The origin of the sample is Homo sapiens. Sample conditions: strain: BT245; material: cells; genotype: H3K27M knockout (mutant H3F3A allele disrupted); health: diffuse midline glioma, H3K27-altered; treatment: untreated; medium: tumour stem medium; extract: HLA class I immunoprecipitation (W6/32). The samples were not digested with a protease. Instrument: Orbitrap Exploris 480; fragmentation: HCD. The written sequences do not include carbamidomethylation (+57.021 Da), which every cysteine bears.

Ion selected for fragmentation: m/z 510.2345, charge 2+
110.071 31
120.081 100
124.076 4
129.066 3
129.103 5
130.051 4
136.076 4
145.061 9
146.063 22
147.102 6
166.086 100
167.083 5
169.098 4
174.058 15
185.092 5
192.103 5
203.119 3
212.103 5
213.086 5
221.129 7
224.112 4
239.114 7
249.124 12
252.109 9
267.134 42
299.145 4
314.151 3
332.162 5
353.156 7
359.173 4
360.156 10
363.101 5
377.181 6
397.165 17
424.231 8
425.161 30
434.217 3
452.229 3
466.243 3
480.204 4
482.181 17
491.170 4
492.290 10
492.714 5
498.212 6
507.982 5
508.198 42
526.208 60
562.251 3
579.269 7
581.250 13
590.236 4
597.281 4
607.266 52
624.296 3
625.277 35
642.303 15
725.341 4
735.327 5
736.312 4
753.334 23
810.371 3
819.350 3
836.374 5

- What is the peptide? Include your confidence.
  [Acetyl]-MNHTVQTF, confident, 99%

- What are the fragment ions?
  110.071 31 imm(H)
120.081 100 imm(F)
124.076 4 n/a
129.066 3 n/a
129.103 5 n/a
130.051 4 n/a
136.076 4 n/a
145.061 9 n/a
146.063 22 a1+
147.102 6 n/a
166.086 100 y1+
167.083 5 n/a
169.098 4 n/a
174.058 15 b1+
185.092 5 n/a
192.103 5 n/a
203.119 3 n/a
212.103 5 n/a
213.086 5 n/a
221.129 7 n/a
224.112 4 internal NH-CO
239.114 7 internal HT
249.124 12 y2-H2O+
252.109 9 internal NH
267.134 42 y2+
299.145 4 n/a
314.151 3 n/a
332.162 5 n/a
353.156 7 internal NHT
359.173 4 n/a
360.156 10 n/a
363.101 5 n/a
377.181 6 y3-H2O+
397.165 17 a3+
424.231 8 n/a
425.161 30 b3+
434.217 3 n/a
452.229 3 internal NHTV
466.243 3 internal HTVQ
480.204 4 n/a
482.181 17 n/a
491.170 4 n/a
492.290 10 n/a
492.714 5 n/a
498.212 6 a4+
507.982 5 n/a
508.198 42 b4-H2O+
526.208 60 b4+
562.251 3 n/a
579.269 7 n/a
581.250 13 n/a
590.236 4 n/a
597.281 4 a5+
607.266 52 b5-H2O+
624.296 3 n/a
625.277 35 b5+
642.303 15 n/a
725.341 4 a6+
735.327 5 b6-H2O+
736.312 4 b6-NH3+
753.334 23 b6+
810.371 3 n/a
819.350 3 n/a
836.374 5 b7-H2O+

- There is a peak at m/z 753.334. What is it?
  Peak at m/z 753.334, assigned b6+: the first 6 residues (MNHTVQ), charge 1+.

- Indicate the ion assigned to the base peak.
  At m/z 166.086 the ion is y1+, which denotes the last residue (F), charge 1+.

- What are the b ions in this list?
  b1, b3, b4, b5 and b6.

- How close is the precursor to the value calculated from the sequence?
  Error +0.2 ppm vs. calculated m/z 510.2344.